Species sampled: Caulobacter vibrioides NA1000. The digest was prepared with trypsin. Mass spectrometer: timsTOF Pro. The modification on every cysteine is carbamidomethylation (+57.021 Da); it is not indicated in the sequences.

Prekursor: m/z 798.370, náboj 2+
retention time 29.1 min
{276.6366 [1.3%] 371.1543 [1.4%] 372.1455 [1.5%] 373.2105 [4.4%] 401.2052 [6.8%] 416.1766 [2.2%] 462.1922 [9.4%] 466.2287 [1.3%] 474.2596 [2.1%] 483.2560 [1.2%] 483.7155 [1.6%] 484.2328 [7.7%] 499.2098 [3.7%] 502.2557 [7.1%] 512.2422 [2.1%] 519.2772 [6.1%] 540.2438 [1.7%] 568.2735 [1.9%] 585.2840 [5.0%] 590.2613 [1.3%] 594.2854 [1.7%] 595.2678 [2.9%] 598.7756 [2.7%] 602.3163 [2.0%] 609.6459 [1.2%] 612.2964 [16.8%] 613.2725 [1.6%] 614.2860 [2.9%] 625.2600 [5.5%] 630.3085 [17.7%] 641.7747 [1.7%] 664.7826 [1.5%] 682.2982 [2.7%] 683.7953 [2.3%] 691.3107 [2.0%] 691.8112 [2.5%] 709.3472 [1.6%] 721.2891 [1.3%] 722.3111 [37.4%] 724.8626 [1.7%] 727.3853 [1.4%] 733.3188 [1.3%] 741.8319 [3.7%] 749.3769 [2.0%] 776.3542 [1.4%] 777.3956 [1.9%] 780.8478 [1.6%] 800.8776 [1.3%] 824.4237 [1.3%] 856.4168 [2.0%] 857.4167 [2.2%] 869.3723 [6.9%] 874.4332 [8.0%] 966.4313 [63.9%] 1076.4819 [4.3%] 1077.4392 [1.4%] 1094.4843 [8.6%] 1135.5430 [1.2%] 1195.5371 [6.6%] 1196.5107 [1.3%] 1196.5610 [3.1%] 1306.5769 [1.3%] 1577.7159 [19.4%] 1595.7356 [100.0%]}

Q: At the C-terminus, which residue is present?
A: R, arginine.

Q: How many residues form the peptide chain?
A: Length: 14 residues.

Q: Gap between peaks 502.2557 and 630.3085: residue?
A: The gap is 128.0528, which matches glutamine (Q), residue mass 128.0586.

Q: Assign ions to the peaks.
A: 373.2105: a4, 401.2052: b4, 416.1766: int. GETQ, 462.1922: y4, 483.7155: y8^2, 484.2328: b5-H2O, 502.2557: b5, 602.3163: a6, 612.2964: b6-H2O, 613.2725: b6-NH3, 625.2600: y5, 630.3085: b6, 682.2982: y12-H2O^2, 691.3107: y12^2, 691.8112: y12^2 iso1, 709.3472: b7-H2O, 722.3111: y6, 733.3188: y13-NH3^2, 741.8319: y13^2, 856.4168: b8-H2O, 857.4167: b8-NH3, 869.3723: y7, 874.4332: b8, 966.4313: y8, 1076.4819: y9-H2O, 1094.4843: y9, 1195.5371: y10, 1306.5769: b12, 1595.7356: prec

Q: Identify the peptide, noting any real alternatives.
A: LTGETQPFPYGDDR
Estimated probability: 0.99
Other possibilities: none found

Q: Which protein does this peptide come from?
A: Acetyltransferase (CCNA_00914, A0A0H3C5W8), residues 144 to 157.

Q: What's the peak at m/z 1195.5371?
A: Peak at m/z 1195.5371, assigned y10: the last 10 residues (TQPFPYGDDR), charge 1+.

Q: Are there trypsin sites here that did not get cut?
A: Zero.